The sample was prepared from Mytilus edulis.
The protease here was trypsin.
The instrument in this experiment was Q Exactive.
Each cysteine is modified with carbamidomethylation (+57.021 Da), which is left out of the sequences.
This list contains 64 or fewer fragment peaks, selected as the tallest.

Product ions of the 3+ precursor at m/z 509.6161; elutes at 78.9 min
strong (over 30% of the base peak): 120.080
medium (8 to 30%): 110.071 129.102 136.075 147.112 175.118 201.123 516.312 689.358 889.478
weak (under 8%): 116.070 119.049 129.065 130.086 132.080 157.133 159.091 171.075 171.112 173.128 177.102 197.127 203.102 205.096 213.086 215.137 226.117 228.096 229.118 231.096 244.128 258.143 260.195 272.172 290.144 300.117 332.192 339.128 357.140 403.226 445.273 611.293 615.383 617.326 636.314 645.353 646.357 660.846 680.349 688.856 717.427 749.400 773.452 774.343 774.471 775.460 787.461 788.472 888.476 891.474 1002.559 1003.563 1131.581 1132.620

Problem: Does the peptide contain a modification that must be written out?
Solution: No modifications to list.

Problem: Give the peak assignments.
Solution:
y1 +K	147.11
y3 +GQ	332.19
y4 +I	445.27
y5 +A	516.31
y6 +V	615.38
b5	636.31
b6 +I	749.40
y1-18	129.10
y1-17	130.09
y2-17	258.14
imm Y	136.08

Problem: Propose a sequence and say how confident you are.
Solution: AKLYCIYVAIGQK [0.99]

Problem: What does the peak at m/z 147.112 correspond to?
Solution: m/z 147.112 represents y1, namely the last residue (K), charge 1+.

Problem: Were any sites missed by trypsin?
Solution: The enzyme failed to cut after K2, giving a count of 1.

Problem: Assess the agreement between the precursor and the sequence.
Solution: Theoretical m/z = 509.6182, thus error = -4.1 ppm.